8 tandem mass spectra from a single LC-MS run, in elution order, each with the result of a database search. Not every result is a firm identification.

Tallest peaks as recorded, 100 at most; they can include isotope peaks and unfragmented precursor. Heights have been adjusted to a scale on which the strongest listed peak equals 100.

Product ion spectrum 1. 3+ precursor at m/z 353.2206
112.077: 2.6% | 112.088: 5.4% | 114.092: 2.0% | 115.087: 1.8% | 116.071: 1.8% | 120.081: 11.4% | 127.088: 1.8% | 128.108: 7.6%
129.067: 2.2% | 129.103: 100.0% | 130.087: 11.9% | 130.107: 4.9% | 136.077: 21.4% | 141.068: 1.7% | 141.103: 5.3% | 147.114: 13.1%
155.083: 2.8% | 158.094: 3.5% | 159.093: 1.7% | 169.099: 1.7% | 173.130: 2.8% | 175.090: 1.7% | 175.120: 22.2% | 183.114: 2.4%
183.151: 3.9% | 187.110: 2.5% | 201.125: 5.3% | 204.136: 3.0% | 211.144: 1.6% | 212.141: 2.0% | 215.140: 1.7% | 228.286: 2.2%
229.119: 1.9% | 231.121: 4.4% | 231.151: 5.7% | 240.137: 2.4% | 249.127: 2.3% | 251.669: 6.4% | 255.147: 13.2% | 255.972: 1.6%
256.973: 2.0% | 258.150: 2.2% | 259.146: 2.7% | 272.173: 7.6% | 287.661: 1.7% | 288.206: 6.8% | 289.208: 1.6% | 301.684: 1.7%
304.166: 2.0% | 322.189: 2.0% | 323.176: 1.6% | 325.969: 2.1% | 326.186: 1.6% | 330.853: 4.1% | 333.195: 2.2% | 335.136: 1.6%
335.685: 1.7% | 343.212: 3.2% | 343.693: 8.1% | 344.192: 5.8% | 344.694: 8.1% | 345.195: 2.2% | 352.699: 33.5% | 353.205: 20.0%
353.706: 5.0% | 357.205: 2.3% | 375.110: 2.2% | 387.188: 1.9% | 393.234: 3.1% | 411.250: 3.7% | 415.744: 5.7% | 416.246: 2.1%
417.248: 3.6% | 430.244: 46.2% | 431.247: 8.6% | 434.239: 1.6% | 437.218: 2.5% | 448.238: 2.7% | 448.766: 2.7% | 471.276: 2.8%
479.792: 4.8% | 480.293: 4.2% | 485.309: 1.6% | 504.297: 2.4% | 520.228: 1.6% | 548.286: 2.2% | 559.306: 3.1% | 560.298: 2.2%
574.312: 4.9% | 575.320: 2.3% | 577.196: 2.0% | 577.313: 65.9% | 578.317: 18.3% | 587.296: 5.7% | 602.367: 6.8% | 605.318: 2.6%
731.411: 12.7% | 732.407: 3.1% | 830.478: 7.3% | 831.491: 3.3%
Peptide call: VKVEK(+57.02)ELR - low, 40%
Measured neutral mass: 1056.640 Da
Fragment ions:
112.088 → imm R-NH3
158.094 → y1-NH3
175.120 → y1
211.144 → b2-NH3
288.206 → y2
289.208 → y2 isotope
301.684 → y4 2+
357.205 → y5-H2O 2+
415.744 → y6 2+
416.246 → y6 2+ isotope
417.248 → y3
471.276 → y7-NH3 2+
479.792 → y7 2+
480.293 → y7 2+ isotope
602.367 → y4
731.411 → y5
830.478 → y6

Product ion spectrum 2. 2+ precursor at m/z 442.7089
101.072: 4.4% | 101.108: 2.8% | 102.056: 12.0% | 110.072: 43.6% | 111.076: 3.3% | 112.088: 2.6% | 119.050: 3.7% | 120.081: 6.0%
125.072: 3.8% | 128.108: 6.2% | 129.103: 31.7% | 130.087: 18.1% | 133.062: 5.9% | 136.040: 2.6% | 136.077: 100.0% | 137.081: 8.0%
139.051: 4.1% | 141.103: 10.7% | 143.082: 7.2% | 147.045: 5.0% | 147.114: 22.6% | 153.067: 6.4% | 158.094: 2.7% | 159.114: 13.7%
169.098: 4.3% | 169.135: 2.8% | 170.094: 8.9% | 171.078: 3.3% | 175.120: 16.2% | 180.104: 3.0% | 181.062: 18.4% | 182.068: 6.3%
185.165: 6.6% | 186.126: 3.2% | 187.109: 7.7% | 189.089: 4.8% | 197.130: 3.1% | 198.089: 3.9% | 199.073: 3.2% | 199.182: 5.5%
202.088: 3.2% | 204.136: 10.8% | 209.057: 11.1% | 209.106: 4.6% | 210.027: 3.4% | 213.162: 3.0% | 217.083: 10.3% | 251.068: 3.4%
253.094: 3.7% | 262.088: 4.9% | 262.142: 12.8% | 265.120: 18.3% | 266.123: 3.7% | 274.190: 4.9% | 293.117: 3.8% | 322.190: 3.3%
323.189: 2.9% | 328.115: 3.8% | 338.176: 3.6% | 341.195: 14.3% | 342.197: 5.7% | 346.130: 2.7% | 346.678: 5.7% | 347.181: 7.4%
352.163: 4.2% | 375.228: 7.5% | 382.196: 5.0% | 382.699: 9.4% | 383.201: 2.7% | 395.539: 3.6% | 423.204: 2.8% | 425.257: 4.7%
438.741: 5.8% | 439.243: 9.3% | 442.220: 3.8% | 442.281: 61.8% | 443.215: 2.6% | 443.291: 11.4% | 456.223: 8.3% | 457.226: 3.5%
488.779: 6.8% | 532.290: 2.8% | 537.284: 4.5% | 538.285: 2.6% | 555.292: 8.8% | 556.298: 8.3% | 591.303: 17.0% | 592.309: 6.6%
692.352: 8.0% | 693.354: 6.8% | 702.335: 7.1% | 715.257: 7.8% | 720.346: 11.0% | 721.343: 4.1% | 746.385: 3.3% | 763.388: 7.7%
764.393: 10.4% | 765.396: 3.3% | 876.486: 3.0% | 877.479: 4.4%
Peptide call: YESELDK isolated at M+1 - high, 99%
Molecular formula: C38H58N8O16 | Matched intensity: 34% | Cleavages seen: 5 of 6 | Measured neutral mass: 883.403 Da (M+1 peak)
Fragment ions:
101.108 → imm K
102.056 → imm E
129.103 → y1-H2O
130.087 → y1-NH3
136.077 → imm Y
137.081 → imm Y isotope
147.114 → y1
262.142 → y2
265.120 → a2
266.123 → a2 isotope
293.117 → b2
328.115 → internal ESE-H2O
346.130 → internal ESE
352.163 → y6-NH3 2+
375.228 → y3
591.303 → y5
592.309 → y5 isotope
702.335 → y6-H2O
720.346 → y6

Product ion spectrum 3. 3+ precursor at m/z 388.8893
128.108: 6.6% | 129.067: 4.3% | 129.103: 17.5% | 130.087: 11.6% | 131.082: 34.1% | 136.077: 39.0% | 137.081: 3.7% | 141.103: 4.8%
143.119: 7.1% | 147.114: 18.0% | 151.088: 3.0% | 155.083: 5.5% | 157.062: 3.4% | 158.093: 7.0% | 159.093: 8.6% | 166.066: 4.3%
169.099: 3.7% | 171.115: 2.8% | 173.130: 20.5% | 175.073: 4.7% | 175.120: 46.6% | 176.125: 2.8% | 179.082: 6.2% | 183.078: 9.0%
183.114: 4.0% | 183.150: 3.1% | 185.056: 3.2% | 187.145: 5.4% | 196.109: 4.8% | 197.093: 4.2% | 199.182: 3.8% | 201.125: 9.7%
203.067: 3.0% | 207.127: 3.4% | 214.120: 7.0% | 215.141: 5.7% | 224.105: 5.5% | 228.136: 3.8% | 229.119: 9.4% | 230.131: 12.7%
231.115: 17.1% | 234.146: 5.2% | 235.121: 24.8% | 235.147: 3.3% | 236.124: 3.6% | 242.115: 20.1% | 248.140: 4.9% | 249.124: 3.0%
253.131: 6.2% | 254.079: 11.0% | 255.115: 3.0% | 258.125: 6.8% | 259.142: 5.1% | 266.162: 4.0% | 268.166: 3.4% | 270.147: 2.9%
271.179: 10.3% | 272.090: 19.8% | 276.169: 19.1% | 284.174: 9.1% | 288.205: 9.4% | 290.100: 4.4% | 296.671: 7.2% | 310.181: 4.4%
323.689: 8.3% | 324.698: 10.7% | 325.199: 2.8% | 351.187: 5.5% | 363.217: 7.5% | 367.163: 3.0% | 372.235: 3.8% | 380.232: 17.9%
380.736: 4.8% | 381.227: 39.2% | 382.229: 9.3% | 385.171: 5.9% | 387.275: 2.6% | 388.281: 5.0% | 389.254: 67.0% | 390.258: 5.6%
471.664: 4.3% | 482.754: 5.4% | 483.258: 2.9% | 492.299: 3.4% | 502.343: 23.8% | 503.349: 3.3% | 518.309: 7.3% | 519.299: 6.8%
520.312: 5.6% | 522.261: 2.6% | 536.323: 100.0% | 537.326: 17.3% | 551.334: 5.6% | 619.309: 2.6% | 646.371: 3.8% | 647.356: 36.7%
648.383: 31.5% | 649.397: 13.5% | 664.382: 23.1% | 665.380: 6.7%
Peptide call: IDSSLPGIPHK isolated at M+1 - high, 99%
Molecular formula: C52H86N14O16 | Matched intensity: 20% | Cleavages seen: 6 of 10 | Measured neutral mass: 1163.646 Da (M+1 peak)
Fragment ions:
129.103 → y1-H2O
130.087 → y1-NH3
147.114 → y1
201.125 → a2
229.119 → b2
266.162 → y2-H2O
276.169 → y5 2+
284.174 → y2
324.698 → y6 2+
325.199 → y6 2+ isotope
363.217 → y3-H2O
381.227 → y3
382.229 → y3 isotope
385.171 → b4-H2O
551.334 → y5
648.383 → y6

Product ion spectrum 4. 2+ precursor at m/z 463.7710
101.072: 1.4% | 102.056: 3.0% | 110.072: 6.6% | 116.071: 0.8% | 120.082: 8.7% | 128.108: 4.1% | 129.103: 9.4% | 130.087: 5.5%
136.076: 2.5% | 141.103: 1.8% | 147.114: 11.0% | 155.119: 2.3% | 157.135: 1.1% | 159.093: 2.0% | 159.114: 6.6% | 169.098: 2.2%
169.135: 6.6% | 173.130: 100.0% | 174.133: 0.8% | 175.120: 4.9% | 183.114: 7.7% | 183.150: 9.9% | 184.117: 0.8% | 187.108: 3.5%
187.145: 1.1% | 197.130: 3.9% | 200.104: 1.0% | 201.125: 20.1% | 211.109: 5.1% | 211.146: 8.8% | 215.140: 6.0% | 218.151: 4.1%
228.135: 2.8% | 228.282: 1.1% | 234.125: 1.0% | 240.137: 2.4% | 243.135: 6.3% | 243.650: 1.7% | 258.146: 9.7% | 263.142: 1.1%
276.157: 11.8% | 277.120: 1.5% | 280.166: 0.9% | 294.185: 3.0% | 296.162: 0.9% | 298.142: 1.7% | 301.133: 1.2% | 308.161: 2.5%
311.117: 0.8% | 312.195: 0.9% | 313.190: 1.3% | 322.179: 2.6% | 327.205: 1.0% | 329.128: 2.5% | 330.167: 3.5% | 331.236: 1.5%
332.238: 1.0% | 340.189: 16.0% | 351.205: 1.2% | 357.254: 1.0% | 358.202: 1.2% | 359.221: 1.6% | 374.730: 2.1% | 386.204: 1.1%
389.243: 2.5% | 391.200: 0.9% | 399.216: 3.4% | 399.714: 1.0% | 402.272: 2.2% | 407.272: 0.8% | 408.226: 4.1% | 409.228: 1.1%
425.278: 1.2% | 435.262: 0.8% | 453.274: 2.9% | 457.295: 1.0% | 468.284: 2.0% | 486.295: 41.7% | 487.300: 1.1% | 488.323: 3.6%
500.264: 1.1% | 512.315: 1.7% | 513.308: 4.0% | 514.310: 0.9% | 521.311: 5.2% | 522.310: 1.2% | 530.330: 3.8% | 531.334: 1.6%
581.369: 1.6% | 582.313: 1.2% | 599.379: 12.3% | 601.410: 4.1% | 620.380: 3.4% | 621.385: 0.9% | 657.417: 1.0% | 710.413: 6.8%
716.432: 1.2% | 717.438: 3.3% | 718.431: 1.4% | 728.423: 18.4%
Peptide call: (-18.01)-EVSVQALAK - low, 40%
Measured neutral mass: 925.527 Da
Fragment ions:
101.072 → imm Q
102.056 → imm E
129.103 → y1-H2O
130.087 → y1-NH3
147.114 → y1
183.114 → a2
184.117 → a2 isotope
201.125 → y2-NH3
211.109 → b2
218.151 → y2
298.142 → b3
331.236 → y3
402.272 → y4
513.308 → y5-NH3
514.310 → y5-NH3 isotope
530.330 → y5
531.334 → y5 isotope
716.432 → y7

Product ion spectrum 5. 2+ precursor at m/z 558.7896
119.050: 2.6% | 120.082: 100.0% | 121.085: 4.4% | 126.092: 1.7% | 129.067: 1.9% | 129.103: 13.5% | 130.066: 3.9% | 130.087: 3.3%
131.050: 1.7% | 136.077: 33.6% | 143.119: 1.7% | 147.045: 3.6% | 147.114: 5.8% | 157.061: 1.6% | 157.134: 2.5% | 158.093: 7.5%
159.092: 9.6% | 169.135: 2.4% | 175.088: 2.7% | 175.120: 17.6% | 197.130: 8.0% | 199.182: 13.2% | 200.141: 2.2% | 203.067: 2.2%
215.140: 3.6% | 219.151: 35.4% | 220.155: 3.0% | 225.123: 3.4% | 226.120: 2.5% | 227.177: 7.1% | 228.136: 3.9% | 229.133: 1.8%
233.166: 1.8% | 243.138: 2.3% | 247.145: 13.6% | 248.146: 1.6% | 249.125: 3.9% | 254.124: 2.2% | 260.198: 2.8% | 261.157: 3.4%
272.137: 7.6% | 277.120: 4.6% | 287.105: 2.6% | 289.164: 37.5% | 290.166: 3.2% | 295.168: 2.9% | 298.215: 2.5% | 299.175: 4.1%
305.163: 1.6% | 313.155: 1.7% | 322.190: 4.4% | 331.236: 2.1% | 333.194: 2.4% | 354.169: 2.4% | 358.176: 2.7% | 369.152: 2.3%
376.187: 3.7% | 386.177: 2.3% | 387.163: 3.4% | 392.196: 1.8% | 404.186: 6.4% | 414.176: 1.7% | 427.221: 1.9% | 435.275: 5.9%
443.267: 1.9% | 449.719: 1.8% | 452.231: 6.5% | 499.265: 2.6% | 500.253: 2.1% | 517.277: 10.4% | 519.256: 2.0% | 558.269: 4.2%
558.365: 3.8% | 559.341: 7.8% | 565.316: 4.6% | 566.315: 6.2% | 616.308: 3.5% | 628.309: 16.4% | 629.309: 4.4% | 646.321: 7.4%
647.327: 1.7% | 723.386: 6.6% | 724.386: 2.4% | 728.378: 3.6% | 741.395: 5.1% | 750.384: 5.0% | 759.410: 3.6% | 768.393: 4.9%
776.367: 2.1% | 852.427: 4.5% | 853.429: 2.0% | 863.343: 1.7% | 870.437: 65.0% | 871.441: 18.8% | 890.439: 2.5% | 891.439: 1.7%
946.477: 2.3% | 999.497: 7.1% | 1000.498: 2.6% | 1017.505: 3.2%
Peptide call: VFEIE(-18.01)IDGGR - medium, 65%; alternatively VFE(-18.01)IEIDGGR - very low, 20%
Measured neutral mass: 1115.565 Da
Fragment ions, assuming the first:
120.082 → imm F
121.085 → imm F isotope
158.093 → y1-NH3
175.120 → y1
197.130 → internal IE(-18.01)-CO
215.140 → internal EI-CO
219.151 → a2
220.155 → a2 isotope
225.123 → internal IE(-18.01)
229.133 → b2-H2O
243.138 → internal EI
247.145 → b2
248.146 → b2 isotope
249.125 → internal FE-CO
272.137 → y3-NH3
277.120 → internal FE
289.164 → y3
290.166 → y3 isotope
354.169 → internal EIE(-18.01)
358.176 → b3-H2O
376.187 → b3
386.177 → y4-H2O
387.163 → y4-NH3
499.265 → y5-H2O
500.253 → y5-NH3
517.277 → y5
628.309 → y6
629.309 → y6 isotope
723.386 → y7-H2O
724.386 → y7-H2O isotope
741.395 → y7
852.427 → y8-H2O
853.429 → y8-H2O isotope
870.437 → y8
871.441 → y8 isotope
999.497 → y9-H2O
1000.498 → y9-H2O isotope
1017.505 → y9

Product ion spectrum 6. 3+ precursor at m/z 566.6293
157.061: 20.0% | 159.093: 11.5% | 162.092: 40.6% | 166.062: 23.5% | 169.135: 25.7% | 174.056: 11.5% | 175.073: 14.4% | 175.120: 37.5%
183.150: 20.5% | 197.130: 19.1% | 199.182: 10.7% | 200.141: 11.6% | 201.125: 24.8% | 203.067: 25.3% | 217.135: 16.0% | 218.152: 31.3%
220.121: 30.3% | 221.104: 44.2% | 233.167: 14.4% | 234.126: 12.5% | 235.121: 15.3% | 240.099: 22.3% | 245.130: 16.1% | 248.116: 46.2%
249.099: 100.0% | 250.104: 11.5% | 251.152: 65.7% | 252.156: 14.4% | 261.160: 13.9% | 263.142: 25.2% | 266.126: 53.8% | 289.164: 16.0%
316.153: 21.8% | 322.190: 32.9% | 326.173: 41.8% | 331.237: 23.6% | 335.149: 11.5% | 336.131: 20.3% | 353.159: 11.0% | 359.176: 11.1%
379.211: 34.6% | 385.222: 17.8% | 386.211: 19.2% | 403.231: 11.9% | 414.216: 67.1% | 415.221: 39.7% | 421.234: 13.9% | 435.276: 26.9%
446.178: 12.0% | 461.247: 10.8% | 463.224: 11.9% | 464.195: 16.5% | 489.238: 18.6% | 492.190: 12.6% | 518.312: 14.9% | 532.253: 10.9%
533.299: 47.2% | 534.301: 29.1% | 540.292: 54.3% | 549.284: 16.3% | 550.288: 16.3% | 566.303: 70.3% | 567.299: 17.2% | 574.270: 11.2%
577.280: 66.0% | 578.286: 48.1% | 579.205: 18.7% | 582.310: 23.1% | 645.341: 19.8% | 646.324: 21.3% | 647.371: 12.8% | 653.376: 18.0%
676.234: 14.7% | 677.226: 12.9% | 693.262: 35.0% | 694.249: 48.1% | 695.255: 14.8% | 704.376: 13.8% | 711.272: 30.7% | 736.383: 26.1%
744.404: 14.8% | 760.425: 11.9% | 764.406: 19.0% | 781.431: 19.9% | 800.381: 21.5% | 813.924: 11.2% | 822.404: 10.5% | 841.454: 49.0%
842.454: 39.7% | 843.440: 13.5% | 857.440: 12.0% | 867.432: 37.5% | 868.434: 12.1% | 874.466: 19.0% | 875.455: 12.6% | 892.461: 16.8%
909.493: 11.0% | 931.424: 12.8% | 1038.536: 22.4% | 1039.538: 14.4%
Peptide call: IHYYPFNNLSDLAK isolated at M+3 - high, 99%
Molecular formula: C80H115N19O22 | Matched intensity: 22% | Cleavages seen: 8 of 13 | Measured neutral mass: 1696.866 Da (M+3 peak)
Fragment ions:
200.141 → y2-H2O
201.125 → y2-NH3
218.152 → y2
251.152 → b2
252.156 → b2 isotope
331.237 → y3
414.216 → b3
415.221 → b3 isotope
533.299 → y5
534.301 → y5 isotope
549.284 → a4
550.288 → a4 isotope
577.280 → b4
578.286 → b4 isotope
760.425 → y7
857.440 → y8-NH3
874.466 → y8

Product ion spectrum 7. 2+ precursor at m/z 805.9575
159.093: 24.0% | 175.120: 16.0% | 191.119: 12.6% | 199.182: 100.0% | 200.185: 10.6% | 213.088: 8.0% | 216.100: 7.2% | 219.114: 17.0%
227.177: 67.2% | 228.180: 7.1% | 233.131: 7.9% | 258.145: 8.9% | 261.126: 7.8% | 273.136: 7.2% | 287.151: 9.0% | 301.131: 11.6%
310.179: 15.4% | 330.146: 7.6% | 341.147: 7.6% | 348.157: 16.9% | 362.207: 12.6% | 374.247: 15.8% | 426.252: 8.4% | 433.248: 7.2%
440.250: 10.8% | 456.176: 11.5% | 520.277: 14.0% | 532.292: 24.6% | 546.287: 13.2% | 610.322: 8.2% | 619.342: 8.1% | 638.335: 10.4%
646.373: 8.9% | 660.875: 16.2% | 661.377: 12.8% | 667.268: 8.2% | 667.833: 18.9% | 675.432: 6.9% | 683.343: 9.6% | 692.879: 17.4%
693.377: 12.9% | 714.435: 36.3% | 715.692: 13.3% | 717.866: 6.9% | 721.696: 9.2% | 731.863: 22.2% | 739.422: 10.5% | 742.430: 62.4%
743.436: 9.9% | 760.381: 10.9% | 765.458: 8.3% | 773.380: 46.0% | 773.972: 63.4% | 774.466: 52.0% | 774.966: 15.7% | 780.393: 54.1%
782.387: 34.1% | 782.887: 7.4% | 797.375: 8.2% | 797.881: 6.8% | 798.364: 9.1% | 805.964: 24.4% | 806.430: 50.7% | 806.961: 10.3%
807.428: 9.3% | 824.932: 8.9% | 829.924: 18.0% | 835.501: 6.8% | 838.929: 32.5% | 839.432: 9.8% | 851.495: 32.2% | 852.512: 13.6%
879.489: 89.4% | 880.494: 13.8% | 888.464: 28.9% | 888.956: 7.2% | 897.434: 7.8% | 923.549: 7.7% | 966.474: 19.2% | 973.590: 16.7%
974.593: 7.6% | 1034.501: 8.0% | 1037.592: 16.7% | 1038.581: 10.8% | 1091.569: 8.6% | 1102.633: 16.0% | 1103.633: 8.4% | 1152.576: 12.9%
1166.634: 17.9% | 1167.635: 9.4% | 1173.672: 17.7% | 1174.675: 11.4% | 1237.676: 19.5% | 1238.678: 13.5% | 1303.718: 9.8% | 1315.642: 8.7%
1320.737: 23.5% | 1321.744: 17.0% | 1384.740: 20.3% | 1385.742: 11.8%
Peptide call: LIFAENAIK(+57.02)LMYK - low, 45%; alternatively LIFAENAIKLM(+57.02)YK - very low, 25%
Measured neutral mass: 1609.900 Da
Fragment ions, assuming the first:
199.182 → a2
200.185 → a2 isotope
227.177 → b2
228.180 → b2 isotope
310.179 → y2
330.146 → internal FAE-H2O
348.157 → internal FAE
374.247 → b3
619.342 → y10 2+
692.879 → y11 2+
693.377 → y11 2+ isotope
739.422 → y5
805.964 → precursor 2+
852.512 → y6
923.549 → y7
1037.592 → y8
1166.634 → y9
1167.635 → y9 isotope
1237.676 → y10
1238.678 → y10 isotope
1384.740 → y11
1385.742 → y11 isotope

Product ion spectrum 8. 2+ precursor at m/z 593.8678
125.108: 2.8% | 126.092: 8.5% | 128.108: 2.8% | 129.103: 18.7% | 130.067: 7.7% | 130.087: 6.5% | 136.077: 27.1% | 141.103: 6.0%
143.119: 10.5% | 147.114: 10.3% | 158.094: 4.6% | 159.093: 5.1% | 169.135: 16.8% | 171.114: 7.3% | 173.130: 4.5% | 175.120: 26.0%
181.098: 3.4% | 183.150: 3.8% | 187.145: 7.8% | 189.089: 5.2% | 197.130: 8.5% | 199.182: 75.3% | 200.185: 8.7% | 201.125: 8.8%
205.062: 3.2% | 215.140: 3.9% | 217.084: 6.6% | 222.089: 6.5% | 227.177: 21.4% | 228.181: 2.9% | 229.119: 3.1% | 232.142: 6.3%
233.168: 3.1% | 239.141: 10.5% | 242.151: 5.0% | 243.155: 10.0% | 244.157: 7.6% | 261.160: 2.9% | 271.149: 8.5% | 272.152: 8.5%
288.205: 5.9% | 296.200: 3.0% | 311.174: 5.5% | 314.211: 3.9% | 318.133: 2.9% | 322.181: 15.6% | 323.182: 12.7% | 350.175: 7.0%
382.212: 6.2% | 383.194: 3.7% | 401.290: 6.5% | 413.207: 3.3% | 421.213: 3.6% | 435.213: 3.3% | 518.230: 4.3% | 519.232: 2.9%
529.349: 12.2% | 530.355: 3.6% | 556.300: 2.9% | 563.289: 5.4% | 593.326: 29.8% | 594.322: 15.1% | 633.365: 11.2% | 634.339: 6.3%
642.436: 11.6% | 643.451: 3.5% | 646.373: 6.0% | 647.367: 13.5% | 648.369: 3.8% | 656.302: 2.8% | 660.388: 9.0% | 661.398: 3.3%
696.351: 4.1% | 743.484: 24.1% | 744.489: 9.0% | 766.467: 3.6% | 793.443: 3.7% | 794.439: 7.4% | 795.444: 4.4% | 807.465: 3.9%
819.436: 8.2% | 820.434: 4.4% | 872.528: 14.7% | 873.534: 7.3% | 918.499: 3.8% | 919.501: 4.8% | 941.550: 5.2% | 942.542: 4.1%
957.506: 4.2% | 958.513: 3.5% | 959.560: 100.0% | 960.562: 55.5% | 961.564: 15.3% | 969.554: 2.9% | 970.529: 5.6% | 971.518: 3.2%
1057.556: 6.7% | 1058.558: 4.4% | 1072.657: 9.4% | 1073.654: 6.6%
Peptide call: LLSETLQLIR isolated at M+1 - high, 99%
Molecular formula: C53H96N14O16 | Matched intensity: 49% | Cleavages seen: 8 of 9 | Measured neutral mass: 1185.721 Da (M+1 peak)
Fragment ions:
158.094 → y1-NH3
173.130 → internal LS-CO
175.120 → y1
187.145 → internal TL-CO
189.089 → internal SE-CO
197.130 → internal TL-H2O
199.182 → a2
200.185 → a2 isotope
201.125 → internal LS
215.140 → internal TL
217.084 → internal SE
227.177 → b2
228.181 → b2 isotope
242.151 → internal LQ
288.205 → y2
296.200 → b3-H2O
314.211 → b3
318.133 → internal SET
401.290 → y3
529.349 → y4
530.355 → y4 isotope
642.436 → y5
743.484 → y6
744.489 → y6 isotope
872.528 → y7
873.534 → y7 isotope
941.550 → y8-H2O
942.542 → y8-NH3
959.560 → y8
960.562 → y8 isotope
961.564 → y8 2nd isotope

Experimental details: Sample species: Bombyx mori. The sample: material: whole animal; time: egg, freshly laid (white); stage: egg. Enzymatic digestion was performed using trypsin. Fragment spectra were generated by HCD and measured on Orbitrap Exploris 480.